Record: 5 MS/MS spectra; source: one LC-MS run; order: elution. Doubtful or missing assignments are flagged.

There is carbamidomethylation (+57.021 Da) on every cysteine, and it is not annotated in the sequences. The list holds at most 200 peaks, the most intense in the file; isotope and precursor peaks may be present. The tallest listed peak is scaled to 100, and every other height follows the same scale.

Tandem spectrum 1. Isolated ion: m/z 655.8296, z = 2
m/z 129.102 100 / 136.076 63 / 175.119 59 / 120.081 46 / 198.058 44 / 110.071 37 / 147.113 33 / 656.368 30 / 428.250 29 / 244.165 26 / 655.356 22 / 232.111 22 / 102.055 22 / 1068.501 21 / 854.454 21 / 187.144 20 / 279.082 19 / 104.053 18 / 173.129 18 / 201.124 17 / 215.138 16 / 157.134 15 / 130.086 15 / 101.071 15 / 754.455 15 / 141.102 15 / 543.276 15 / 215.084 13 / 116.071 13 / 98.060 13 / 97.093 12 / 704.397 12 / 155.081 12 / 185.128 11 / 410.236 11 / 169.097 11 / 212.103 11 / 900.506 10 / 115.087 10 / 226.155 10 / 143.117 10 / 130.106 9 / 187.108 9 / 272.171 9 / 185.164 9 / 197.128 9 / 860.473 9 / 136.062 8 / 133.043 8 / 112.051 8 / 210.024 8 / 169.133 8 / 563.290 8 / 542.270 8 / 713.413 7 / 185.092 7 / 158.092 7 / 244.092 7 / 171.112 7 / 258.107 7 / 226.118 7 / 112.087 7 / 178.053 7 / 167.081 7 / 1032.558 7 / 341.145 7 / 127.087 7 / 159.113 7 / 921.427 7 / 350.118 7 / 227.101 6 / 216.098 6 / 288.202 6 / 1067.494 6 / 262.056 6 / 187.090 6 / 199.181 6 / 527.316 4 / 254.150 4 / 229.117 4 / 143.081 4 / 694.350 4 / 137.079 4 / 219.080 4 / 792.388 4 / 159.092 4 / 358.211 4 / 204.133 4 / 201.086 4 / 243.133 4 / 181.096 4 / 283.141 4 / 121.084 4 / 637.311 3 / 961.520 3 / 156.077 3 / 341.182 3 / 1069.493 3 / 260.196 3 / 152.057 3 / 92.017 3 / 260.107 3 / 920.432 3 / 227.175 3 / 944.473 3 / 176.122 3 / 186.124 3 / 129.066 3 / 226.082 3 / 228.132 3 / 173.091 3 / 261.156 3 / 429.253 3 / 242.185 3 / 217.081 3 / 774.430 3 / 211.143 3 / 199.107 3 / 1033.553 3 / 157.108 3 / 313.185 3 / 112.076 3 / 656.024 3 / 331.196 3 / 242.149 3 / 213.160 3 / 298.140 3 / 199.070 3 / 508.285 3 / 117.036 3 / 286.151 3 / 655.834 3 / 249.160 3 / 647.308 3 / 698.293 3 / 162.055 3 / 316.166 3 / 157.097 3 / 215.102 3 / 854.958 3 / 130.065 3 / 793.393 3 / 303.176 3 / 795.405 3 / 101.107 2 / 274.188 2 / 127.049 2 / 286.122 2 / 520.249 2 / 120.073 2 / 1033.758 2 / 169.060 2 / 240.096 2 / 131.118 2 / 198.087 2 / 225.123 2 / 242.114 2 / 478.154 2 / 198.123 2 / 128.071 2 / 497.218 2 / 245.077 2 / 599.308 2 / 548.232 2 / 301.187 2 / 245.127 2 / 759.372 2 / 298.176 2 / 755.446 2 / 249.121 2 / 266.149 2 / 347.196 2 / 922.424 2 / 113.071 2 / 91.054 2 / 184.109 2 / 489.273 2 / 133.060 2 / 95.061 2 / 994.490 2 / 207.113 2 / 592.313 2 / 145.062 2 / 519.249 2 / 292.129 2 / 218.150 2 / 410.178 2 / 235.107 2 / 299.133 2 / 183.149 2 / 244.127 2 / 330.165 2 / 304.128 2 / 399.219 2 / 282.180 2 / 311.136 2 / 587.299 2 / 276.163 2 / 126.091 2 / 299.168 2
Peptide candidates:
1) MM(+15.99)ATFSVVPSPK: 65%
2) M(+15.99)MATFSVVPSPK: 35%
Localization is not certain.
Observed mass: 1309.645 Da
Peak assignments for the first candidate:
m/z 101.107: K immonium
m/z 104.053: M immonium
m/z 120.081: F immonium
m/z 121.084: F immonium+i
m/z 129.102: y1-H2O
m/z 130.086: y1-NH3
m/z 130.106: y1-H2O+i
m/z 147.113: y1
m/z 215.084: b2-CH4SO
m/z 226.155: y2-H2O
m/z 244.165: y2
m/z 279.082: b2
m/z 286.122: b3-CH4SO
m/z 313.185: y3-H2O
m/z 331.196: y3
m/z 350.118: b3
m/z 410.236: y4-H2O
m/z 428.250: y4
m/z 429.253: y4+i
m/z 527.316: y5
m/z 647.308: prec-NH3^2
m/z 713.413: y7
m/z 860.473: y8
m/z 961.520: y9
m/z 1032.558: y10
m/z 1033.553: y10+i
m/z 1067.494: b10

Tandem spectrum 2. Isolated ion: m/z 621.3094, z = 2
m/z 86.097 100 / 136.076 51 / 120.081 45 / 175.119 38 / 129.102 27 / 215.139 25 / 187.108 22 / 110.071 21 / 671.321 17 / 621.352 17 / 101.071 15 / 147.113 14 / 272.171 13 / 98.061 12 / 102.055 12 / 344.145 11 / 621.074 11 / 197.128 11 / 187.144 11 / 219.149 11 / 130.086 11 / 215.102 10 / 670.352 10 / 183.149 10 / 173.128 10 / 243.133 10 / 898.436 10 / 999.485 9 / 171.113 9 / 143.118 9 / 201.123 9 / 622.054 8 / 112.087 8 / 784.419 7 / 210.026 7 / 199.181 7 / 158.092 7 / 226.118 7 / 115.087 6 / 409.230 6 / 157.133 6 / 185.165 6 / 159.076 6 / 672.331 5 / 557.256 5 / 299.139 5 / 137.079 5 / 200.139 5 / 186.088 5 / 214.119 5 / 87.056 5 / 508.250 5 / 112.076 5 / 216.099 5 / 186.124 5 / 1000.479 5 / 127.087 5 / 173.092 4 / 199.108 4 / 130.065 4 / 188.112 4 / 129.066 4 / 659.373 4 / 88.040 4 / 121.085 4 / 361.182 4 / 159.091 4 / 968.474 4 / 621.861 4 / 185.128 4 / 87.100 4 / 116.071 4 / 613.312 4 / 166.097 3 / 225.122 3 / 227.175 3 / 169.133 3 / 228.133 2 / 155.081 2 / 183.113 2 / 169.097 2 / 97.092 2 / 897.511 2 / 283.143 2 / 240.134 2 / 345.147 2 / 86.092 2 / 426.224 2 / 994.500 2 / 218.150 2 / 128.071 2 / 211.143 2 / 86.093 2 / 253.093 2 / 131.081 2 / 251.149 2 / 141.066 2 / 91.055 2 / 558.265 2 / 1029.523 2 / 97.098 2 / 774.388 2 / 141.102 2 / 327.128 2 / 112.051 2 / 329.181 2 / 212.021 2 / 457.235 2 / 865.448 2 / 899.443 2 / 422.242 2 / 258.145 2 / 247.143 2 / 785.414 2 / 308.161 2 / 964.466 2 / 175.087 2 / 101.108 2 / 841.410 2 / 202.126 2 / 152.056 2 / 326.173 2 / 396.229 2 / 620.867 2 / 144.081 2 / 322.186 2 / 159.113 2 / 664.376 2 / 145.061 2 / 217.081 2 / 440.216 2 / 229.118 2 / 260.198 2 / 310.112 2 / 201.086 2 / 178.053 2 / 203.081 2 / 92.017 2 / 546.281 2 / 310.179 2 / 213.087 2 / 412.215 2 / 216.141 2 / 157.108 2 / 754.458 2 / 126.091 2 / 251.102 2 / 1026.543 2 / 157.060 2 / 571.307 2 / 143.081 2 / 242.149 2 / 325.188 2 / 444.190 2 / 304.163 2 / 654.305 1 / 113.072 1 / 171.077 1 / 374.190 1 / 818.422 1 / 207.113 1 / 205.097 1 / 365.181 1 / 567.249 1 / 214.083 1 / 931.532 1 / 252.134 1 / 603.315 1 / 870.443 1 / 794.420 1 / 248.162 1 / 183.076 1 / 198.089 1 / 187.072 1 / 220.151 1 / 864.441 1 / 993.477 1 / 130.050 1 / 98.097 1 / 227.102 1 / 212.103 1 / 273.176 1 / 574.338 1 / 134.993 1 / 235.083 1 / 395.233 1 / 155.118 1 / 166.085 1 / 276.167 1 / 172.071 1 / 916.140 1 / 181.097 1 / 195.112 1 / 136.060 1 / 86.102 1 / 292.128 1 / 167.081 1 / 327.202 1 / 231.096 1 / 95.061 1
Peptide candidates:
1) ELTGGIYFGER: 98%
Modified residues: none
Calculated mass: 1240.6088 Da
Precursor mass error: -3.7 ppm
Bond coverage: 8 of 10
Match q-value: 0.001
Observed mass: 1240.604 Da
Peak assignments:
m/z 86.097: L/I immonium
m/z 87.100: L/I immonium+i
m/z 102.055: a1
m/z 112.087: R-NH3 immonium
m/z 120.081: F immonium
m/z 121.085: F immonium+i
m/z 131.081: int. TG-CO
m/z 136.076: Y immonium
m/z 137.079: Y immonium+i
m/z 141.066: int. TG-H2O
m/z 143.118: int. GI-CO
m/z 157.108: y1-H2O
m/z 158.092: y1-NH3
m/z 159.076: int. TG
m/z 171.113: int. GI
m/z 175.119: y1
m/z 187.072: int. GE
m/z 205.097: int. FG
m/z 215.139: a2
m/z 216.099: int. TGG
m/z 216.141: a2+i
m/z 225.122: b2-H2O
m/z 228.133: int. GGI
m/z 243.133: b2
m/z 304.163: y2
m/z 326.173: b3-H2O
m/z 329.181: int. LTGG
m/z 361.182: y3
m/z 440.216: b5-H2O
m/z 508.250: y4
m/z 571.307: b6
m/z 841.410: y7
m/z 898.436: y8
m/z 899.443: y8+i
m/z 999.485: y9

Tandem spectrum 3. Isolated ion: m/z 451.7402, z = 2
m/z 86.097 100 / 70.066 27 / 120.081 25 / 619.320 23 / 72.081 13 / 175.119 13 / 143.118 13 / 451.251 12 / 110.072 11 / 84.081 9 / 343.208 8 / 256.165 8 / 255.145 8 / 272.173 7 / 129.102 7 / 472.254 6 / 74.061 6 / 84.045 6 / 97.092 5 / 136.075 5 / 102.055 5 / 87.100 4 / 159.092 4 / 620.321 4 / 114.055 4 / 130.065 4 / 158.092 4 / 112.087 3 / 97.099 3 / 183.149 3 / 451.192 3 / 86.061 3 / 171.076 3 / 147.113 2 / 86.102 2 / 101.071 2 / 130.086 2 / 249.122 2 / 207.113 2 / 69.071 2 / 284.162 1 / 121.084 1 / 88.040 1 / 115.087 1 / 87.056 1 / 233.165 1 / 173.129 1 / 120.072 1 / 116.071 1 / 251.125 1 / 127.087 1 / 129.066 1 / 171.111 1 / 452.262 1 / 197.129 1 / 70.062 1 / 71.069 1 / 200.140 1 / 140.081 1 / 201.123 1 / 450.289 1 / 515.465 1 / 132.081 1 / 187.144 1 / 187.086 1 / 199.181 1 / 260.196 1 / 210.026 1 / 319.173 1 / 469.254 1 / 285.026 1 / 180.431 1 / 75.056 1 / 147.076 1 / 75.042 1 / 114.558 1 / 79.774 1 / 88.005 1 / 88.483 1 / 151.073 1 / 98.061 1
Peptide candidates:
1) (+42.01)-AGIFEAPR: 99%
Modified residues: acetylation on the N-terminus
Calculated mass: 901.4658 Da
Precursor mass error: +0.1 ppm
Bond coverage: 7 of 7
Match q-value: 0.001
Observed mass: 901.466 Da
Peak assignments:
m/z 70.066: P immonium
m/z 71.069: P immonium+i
m/z 84.045: E-H2O immonium
m/z 86.061: a1
m/z 86.097: L/I immonium
m/z 87.100: L/I immonium+i
m/z 102.055: E immonium
m/z 112.087: R-NH3 immonium
m/z 114.055: b1
m/z 120.081: F immonium
m/z 121.084: F immonium+i
m/z 143.118: int. GI-CO
m/z 158.092: y1-NH3
m/z 171.076: b2
m/z 171.111: int. GI
m/z 175.119: y1
m/z 255.145: y2-NH3
m/z 256.165: a3
m/z 272.173: y2
m/z 284.162: b3
m/z 343.208: y3
m/z 472.254: y4
m/z 619.320: y5
m/z 620.321: y5+i

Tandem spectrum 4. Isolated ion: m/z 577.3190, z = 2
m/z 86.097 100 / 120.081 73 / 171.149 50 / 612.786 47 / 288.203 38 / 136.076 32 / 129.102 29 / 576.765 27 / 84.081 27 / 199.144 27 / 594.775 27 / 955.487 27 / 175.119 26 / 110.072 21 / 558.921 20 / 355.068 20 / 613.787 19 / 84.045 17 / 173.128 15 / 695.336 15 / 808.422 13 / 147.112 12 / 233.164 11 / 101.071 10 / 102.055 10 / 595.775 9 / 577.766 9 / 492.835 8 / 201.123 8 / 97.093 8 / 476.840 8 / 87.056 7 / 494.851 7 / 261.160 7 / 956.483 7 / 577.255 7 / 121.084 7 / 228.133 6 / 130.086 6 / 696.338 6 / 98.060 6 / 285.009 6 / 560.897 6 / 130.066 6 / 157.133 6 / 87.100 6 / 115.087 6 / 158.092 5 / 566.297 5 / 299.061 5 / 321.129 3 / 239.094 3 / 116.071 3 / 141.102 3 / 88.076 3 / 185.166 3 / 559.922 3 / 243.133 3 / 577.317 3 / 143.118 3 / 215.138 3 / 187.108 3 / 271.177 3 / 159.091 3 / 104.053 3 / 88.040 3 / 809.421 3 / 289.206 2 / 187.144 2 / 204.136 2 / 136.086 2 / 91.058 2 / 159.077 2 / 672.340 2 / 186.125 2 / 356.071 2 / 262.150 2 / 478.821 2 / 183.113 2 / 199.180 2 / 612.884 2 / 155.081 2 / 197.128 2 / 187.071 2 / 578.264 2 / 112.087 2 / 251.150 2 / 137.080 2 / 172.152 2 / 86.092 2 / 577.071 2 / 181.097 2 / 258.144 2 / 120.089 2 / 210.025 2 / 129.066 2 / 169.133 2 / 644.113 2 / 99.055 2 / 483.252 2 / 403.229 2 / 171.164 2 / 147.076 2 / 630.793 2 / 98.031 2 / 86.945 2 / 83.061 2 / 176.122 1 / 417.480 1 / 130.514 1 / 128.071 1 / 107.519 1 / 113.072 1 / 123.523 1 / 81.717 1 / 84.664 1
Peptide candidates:
1) VVFIEYDLR: 99%
Modified residues: none
Calculated mass: 1152.6179 Da
Precursor mass error: +4.8 ppm
Bond coverage: 7 of 8
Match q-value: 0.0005
Observed mass: 1152.623 Da
Peak assignments:
m/z 84.045: E-H2O immonium
m/z 86.097: L/I immonium
m/z 87.100: L/I immonium+i
m/z 88.040: D immonium
m/z 102.055: E immonium
m/z 112.087: R-NH3 immonium
m/z 120.081: F immonium
m/z 121.084: F immonium+i
m/z 136.076: Y immonium
m/z 137.080: Y immonium+i
m/z 158.092: y1-NH3
m/z 171.149: a2
m/z 172.152: a2+i
m/z 175.119: y1
m/z 176.122: y1+i
m/z 199.144: b2
m/z 215.138: int. IE-CO
m/z 233.164: int. FI-CO
m/z 243.133: int. IE
m/z 261.160: int. FI
m/z 271.177: y2-NH3
m/z 288.203: y2
m/z 289.206: y2+i
m/z 403.229: y3
m/z 566.297: y4
m/z 577.317: prec^2
m/z 695.336: y5
m/z 696.338: y5+i
m/z 808.422: y6
m/z 809.421: y6+i
m/z 955.487: y7
m/z 956.483: y7+i

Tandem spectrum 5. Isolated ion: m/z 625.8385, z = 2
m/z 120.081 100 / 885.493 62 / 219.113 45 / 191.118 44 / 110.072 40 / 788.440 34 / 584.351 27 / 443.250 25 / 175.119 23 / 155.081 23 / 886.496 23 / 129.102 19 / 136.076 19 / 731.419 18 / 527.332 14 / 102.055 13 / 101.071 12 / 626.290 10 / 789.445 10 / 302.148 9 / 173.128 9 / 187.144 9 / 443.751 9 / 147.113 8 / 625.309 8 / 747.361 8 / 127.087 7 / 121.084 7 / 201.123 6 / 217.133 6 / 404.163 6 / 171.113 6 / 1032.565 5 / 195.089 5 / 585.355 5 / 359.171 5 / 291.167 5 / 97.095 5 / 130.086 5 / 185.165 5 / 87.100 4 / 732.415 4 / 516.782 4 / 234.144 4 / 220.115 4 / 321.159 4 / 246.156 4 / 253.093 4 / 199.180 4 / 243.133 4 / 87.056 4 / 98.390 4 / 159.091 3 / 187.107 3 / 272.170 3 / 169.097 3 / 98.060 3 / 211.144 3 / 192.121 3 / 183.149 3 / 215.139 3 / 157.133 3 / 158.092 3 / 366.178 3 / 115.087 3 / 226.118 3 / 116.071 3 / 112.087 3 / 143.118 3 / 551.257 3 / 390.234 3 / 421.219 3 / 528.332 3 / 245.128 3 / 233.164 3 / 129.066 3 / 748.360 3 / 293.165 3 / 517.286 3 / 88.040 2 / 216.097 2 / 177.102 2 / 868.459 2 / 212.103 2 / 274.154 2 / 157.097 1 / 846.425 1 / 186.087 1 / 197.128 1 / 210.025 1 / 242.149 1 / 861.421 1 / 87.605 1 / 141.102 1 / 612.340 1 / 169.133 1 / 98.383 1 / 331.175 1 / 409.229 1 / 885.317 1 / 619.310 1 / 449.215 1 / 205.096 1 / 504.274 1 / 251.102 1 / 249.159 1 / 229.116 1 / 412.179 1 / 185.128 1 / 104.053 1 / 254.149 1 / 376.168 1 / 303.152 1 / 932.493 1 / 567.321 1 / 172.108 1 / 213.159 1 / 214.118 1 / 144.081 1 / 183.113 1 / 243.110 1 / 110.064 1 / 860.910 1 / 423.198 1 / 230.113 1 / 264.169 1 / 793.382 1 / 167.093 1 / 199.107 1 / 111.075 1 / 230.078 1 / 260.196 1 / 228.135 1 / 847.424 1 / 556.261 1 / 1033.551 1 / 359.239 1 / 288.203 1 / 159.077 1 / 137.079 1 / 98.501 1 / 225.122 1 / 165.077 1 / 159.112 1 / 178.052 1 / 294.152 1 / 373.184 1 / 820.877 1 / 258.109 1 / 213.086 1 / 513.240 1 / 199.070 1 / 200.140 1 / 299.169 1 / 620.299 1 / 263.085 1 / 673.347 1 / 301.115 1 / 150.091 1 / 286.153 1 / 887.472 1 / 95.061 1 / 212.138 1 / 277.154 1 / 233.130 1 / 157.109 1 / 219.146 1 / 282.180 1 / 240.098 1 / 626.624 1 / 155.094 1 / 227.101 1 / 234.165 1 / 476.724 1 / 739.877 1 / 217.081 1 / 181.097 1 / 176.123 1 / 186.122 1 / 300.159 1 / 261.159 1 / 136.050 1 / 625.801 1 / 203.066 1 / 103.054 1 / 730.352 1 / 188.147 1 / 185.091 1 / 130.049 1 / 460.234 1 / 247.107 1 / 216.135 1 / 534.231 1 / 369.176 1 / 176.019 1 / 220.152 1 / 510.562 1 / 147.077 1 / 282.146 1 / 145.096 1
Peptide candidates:
1) AFFPGFGPALAR: 99%
Modified residues: none
Calculated mass: 1249.6608 Da
Precursor mass error: +1.3 ppm
Bond coverage: 9 of 11
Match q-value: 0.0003
Observed mass: 1249.662 Da
Peak assignments:
m/z 112.087: R-NH3 immonium
m/z 120.081: F immonium
m/z 121.084: F immonium+i
m/z 127.087: int. PG-CO
m/z 141.102: int. PA-CO
m/z 155.081: int. PG
m/z 157.109: y1-H2O
m/z 157.133: int. AL-CO
m/z 158.092: y1-NH3
m/z 169.097: int. PA
m/z 175.119: y1
m/z 176.123: y1+i
m/z 177.102: int. GF-CO
m/z 185.128: int. AL
m/z 191.118: a2
m/z 192.121: a2+i
m/z 205.096: int. GF
m/z 217.133: int. FP-CO
m/z 219.113: b2
m/z 220.115: b2+i
m/z 226.118: int. GPA
m/z 245.128: int. FP
m/z 246.156: y2
m/z 282.180: int. PAL
m/z 302.148: int. FPG
m/z 303.152: int. FPG+i
m/z 359.171: int. PGFG
m/z 359.239: y3
m/z 366.178: b3
m/z 373.184: int. FGPA
m/z 443.250: y9^2
m/z 443.751: y9^2+i
m/z 449.215: int. FFPG
m/z 516.782: y10^2
m/z 517.286: y10^2+i
m/z 527.332: y5
m/z 528.332: y5+i
m/z 567.321: y6-NH3
m/z 584.351: y6
m/z 585.355: y6+i
m/z 731.419: y7
m/z 788.440: y8
m/z 789.445: y8+i
m/z 868.459: y9-NH3
m/z 885.493: y9
m/z 886.496: y9+i
m/z 1032.565: y10

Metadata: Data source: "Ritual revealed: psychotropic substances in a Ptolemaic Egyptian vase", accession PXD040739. Pulverized pottery (25 mg) extracted with TEAB, 50% acetonitrile and acetonitrile, then C18 desalted; or digested with trypsin on S-Trap after 5% SDS lysis. LC-MS/MS on a Q Exactive Plus. Conditions of this sample: material: archaeological vase residue (pulverized pottery); extract: SDS digest with trypsin (S-Trap). Digestion was done with trypsin. Spectra were recorded on Q Exactive Plus using HCD fragmentation.